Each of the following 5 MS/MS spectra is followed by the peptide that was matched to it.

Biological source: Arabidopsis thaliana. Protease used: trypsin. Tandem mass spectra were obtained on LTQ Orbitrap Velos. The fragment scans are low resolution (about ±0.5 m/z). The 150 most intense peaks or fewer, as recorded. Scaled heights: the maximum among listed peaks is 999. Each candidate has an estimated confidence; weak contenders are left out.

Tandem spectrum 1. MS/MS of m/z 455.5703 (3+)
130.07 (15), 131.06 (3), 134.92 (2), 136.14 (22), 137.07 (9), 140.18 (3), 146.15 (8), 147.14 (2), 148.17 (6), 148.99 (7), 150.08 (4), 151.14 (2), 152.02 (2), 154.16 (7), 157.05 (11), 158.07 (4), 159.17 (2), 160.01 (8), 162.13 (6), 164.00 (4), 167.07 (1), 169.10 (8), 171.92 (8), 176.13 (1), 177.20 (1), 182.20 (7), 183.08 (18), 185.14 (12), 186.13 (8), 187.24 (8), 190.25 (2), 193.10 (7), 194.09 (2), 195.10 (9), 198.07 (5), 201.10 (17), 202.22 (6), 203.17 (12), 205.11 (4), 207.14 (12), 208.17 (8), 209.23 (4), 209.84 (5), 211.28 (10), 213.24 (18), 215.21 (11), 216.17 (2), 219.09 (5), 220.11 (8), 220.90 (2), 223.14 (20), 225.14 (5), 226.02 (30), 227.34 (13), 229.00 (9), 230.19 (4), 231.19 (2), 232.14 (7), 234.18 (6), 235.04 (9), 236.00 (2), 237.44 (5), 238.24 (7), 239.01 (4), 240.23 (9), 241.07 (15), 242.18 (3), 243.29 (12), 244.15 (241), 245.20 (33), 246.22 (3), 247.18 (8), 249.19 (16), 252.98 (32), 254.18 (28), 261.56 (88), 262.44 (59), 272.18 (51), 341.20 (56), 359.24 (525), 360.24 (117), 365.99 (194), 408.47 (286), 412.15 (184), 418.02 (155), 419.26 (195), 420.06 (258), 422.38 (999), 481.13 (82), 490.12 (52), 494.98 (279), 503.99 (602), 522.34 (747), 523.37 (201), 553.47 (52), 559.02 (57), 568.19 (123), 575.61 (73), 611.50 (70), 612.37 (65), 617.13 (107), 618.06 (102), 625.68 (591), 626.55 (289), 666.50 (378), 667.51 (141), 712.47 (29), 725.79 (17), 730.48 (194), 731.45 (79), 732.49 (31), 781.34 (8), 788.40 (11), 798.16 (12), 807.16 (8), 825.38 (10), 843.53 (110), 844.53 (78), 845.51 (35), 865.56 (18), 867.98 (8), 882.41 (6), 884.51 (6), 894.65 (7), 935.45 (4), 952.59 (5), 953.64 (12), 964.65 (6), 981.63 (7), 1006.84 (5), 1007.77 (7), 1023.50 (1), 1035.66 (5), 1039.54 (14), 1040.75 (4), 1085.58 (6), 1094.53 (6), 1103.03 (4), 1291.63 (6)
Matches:
1. RPFVDDLYSPR, 0.99
PTMs: none
Calculated mass: 1363.6884 Da
Explained intensity: 49%
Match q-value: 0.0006
Labelled peaks: 136.14 -> imm(Y), 261.56 -> y4(2+), 272.18 -> y2, 341.20 -> y3-H2O, 359.24 -> y3, 360.24 -> y3+i, 365.99 -> b6(2+), 422.38 -> b7(2+), 494.98 -> b8-H2O(2+), 503.99 -> b8(2+), 522.34 -> y4, 523.37 -> y4+i, 712.47 -> b6-H2O, 730.48 -> b6, 731.45 -> b6+i, 843.53 -> b7

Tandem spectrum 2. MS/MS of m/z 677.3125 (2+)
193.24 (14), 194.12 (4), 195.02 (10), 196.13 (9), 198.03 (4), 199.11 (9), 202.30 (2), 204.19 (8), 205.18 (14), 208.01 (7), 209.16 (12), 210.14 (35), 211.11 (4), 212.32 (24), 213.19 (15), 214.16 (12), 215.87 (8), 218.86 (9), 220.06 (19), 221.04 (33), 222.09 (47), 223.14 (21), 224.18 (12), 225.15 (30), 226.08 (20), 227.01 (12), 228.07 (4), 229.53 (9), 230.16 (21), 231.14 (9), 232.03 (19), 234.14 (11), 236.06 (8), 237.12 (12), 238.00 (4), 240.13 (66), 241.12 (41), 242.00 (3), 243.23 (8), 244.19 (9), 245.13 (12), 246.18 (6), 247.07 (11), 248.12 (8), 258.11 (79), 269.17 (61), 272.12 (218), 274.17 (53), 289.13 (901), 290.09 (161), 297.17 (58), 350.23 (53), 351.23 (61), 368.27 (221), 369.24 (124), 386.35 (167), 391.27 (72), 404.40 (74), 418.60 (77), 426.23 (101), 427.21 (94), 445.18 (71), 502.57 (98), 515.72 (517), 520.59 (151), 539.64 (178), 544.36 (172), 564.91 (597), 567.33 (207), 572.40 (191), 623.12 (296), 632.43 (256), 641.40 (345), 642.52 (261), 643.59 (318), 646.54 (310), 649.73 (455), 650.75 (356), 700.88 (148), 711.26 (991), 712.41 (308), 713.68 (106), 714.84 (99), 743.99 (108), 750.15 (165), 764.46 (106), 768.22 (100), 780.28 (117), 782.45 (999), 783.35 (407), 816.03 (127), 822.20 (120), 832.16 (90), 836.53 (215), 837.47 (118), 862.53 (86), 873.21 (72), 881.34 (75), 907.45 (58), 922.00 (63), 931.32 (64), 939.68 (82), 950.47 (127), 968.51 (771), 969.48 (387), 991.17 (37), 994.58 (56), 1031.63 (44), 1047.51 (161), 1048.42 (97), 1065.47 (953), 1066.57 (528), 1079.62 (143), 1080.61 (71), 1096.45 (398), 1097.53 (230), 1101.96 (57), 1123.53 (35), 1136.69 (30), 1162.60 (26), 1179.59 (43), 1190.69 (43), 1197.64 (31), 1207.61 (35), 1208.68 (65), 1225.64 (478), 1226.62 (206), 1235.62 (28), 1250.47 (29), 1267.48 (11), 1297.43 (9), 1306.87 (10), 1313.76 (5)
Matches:
1. KEQWAGSYDNR, 0.99
PTMs: none
Calculated mass: 1352.6109 Da
Explained intensity: 55%
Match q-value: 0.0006
Labelled peaks: 230.16 -> a2, 240.13 -> b2-H2O, 258.11 -> b2, 272.12 -> y2-NH3, 289.13 -> y2, 368.27 -> b3-H2O, 386.35 -> b3, 404.40 -> y3, 544.36 -> a4, 567.33 -> y4, 572.40 -> b4, 643.59 -> b5, 711.26 -> y6, 712.41 -> y6+i, 764.46 -> y7-H2O, 782.45 -> y7, 783.35 -> y7+i, 950.47 -> b8, 968.51 -> y8, 969.48 -> y8+i, 1047.51 -> b9-H2O, 1048.42 -> b9-H2O+i, 1065.47 -> b9, 1066.57 -> b9+i, 1096.45 -> y9, 1097.53 -> y9+i, 1162.60 -> b10-NH3, 1179.59 -> b10, 1207.61 -> y10-H2O, 1208.68 -> y10-NH3, 1225.64 -> y10, 1226.62 -> y10+i

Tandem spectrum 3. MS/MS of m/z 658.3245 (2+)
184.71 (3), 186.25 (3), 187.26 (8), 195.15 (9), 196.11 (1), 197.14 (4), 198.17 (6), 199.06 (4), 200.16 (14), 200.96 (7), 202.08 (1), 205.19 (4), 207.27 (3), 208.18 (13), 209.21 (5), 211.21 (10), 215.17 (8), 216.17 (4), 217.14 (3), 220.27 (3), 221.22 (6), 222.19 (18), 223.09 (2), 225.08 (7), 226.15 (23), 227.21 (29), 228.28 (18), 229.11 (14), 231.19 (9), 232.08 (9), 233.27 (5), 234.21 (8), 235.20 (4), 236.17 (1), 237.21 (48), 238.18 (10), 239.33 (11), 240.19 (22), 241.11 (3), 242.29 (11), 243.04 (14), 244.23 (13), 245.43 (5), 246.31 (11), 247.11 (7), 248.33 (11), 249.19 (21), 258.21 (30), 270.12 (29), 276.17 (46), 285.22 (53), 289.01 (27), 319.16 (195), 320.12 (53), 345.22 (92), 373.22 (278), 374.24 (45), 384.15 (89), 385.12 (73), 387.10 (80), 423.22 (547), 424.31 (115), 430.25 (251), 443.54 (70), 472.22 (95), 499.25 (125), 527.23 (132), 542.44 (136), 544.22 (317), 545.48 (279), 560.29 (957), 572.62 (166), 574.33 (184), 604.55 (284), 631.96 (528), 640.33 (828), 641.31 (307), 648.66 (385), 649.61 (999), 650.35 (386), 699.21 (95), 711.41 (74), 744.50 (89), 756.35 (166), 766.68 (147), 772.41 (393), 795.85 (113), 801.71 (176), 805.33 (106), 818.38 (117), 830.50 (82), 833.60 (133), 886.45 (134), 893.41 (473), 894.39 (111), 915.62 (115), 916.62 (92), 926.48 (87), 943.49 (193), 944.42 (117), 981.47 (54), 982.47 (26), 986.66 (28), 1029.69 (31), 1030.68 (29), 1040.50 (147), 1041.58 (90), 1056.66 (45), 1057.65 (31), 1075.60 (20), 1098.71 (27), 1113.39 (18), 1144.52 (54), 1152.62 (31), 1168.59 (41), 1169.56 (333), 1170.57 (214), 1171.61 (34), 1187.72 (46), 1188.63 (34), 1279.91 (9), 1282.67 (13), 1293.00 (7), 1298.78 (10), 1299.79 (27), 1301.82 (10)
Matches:
1. [-17.0265]-QNFGNLVHFEK, 0.99
PTMs: cyclisation to pyroglutamate on the N-terminus
Calculated mass: 1314.6357 Da
Explained intensity: 50%
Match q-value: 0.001
Labelled peaks: 226.15 -> b2, 258.21 -> y2-H2O, 276.17 -> y2, 345.22 -> a3, 373.22 -> b3, 374.24 -> b3+i, 423.22 -> y3, 424.31 -> y3+i, 430.25 -> b4, 472.22 -> y8(2+), 527.23 -> b5-NH3, 544.22 -> b5, 560.29 -> y4, 649.61 -> p-H2O(2+), 756.35 -> b7, 772.41 -> y6, 886.45 -> y7, 893.41 -> b8, 894.39 -> b8+i, 926.48 -> y8-NH3, 943.49 -> y8, 944.42 -> y8+i, 1040.50 -> b9, 1041.58 -> b9+i, 1152.62 -> b10-NH3, 1169.56 -> b10, 1170.57 -> b10+i, 1187.72 -> y10-NH3, 1188.63 -> y10-NH3+i

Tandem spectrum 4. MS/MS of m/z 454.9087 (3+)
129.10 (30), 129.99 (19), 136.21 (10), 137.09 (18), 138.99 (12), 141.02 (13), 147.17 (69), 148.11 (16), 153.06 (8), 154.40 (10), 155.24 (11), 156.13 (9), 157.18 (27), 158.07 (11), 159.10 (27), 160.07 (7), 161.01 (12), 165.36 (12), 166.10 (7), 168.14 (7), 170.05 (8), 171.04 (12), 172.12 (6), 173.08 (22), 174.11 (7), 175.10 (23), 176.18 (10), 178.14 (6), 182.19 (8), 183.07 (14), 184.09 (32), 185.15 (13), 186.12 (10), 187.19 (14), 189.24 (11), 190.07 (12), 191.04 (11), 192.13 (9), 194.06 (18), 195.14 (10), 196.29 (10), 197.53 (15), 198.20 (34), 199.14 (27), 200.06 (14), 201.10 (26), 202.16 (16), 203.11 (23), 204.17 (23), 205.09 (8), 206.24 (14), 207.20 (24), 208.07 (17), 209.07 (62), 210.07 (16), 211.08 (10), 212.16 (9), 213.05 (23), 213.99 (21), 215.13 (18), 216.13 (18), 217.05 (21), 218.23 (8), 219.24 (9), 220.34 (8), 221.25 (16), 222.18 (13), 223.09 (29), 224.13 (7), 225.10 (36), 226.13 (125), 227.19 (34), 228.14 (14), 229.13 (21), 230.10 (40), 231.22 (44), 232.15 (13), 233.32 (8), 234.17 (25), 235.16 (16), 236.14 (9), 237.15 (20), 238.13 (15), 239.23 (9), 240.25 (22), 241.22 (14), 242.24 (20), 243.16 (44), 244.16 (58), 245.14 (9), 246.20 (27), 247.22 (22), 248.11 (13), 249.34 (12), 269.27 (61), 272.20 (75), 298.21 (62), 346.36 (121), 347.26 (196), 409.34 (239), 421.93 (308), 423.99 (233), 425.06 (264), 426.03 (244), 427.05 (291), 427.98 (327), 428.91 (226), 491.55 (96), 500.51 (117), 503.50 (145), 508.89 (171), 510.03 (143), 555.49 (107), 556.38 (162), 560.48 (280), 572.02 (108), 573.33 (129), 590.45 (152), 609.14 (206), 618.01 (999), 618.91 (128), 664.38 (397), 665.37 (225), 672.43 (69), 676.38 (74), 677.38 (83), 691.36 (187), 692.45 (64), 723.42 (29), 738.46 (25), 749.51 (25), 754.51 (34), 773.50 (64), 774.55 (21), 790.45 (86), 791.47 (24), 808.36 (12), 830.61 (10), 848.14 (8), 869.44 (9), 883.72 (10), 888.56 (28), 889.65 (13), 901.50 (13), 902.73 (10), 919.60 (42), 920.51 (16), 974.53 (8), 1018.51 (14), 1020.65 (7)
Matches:
1. KDTVEVTKDAEK, 0.99
PTMs: none
Calculated mass: 1361.7038 Da
Explained intensity: 36%
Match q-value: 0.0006
Labelled peaks: 147.17 -> y1, 226.13 -> b2-H2O, 244.16 -> b2, 346.36 -> y6(2+), 347.26 -> y3, 508.89 -> b9(2+), 556.38 -> b5-NH3, 560.48 -> y10(2+), 573.33 -> b5, 590.45 -> y5, 609.14 -> b11(2+) or y11-H2O(2+), 618.01 -> y11(2+), 672.43 -> b6, 691.36 -> y6, 692.45 -> y6+i, 773.50 -> b7, 774.55 -> b7+i, 790.45 -> y7, 791.47 -> y7+i, 919.60 -> y8, 920.51 -> y8+i

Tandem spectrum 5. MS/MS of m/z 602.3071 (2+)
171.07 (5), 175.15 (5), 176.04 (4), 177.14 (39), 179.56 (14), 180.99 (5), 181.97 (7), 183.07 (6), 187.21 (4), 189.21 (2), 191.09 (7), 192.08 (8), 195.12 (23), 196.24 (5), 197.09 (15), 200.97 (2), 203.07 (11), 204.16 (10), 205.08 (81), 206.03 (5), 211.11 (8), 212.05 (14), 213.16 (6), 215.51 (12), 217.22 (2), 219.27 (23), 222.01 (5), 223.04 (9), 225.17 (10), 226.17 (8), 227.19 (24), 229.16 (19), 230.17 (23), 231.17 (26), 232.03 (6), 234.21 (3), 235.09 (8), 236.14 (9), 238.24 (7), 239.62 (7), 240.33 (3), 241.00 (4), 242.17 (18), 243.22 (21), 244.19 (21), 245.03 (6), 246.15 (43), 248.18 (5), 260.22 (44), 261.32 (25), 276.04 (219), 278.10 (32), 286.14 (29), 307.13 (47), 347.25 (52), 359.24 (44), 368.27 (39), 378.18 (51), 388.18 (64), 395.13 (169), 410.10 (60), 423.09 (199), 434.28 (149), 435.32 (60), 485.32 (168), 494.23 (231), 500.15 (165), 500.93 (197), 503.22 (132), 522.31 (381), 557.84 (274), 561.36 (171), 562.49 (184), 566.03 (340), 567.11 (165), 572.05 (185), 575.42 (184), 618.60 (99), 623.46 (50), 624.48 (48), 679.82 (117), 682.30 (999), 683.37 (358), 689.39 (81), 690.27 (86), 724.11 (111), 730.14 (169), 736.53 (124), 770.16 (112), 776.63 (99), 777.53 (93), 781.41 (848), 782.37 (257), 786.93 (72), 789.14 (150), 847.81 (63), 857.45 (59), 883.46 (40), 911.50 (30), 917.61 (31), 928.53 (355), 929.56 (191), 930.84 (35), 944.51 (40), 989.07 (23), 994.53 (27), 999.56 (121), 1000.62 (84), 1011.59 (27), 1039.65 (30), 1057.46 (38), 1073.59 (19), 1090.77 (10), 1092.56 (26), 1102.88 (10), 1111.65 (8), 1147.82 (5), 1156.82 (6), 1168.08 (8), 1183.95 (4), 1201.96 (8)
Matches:
1. GFAFVTM[+15.9949]SSLK, 0.99
PTMs: oxidation on M7
Calculated mass: 1202.6005 Da
Explained intensity: 52%
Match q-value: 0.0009
Labelled peaks: 177.14 -> a2, 205.08 -> b2, 243.22 -> y2-NH3, 260.22 -> y2, 276.04 -> b3, 347.25 -> y3, 395.13 -> a4, 423.09 -> b4, 434.28 -> y4, 435.32 -> y4+i, 494.23 -> a5, 522.31 -> b5, 623.46 -> b6, 682.30 -> y6, 683.37 -> y6+i, 781.41 -> y7, 782.37 -> y7+i, 857.45 -> b8, 911.50 -> y8-NH3, 928.53 -> y8, 929.56 -> y8+i, 944.51 -> b9, 999.56 -> y9, 1000.62 -> y9+i, 1057.46 -> b10